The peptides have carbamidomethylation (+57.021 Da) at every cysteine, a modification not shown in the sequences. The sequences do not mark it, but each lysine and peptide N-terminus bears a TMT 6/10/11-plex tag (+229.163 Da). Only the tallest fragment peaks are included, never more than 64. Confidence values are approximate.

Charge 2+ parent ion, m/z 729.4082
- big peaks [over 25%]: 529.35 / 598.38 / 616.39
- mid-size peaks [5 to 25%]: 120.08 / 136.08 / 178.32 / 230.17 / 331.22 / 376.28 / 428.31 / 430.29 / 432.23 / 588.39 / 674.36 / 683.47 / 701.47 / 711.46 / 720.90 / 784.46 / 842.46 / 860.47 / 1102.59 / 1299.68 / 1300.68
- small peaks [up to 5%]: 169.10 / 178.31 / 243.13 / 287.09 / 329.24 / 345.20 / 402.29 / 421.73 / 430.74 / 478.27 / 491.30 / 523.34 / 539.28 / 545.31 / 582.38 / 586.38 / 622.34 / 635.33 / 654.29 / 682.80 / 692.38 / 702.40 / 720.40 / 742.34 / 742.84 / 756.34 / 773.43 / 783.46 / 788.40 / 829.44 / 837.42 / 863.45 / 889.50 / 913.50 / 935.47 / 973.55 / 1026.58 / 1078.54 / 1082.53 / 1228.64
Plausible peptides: {"SDIENFFK": "90%"}
Molecular formula: C62[13C]8H106N12[15N]2O19; Theoretical neutral mass: 1456.7968 Da; Error: +3.5 ppm; Explained intensity: 19%; Cleavages seen: 6 of 7; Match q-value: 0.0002; Measured neutral mass: 1456.802 Da
What each peak is:
m/z 120.08: immonium F
m/z 230.17: cleaved tag
m/z 376.28: y1
m/z 432.23: b2
m/z 523.34: y2
m/z 545.31: b3
m/z 674.36: b4
m/z 720.40: p-H2O++
m/z 720.90: p-NH3++
m/z 784.46: y4
m/z 788.40: b5
m/z 913.50: y5
m/z 935.47: b6
m/z 1026.58: y6
m/z 1082.53: b7

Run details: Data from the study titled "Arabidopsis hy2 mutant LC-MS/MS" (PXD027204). Material from Arabidopsis thaliana was analysed. The sample: strain: Col-4; material: seedlings; genotype: wild type; medium: half-strength Murashige and Skoog, 1% sucrose, agar; fraction: 5. For digestion, trypsin was used. Run on Orbitrap Fusion Lumos, fragmented with HCD.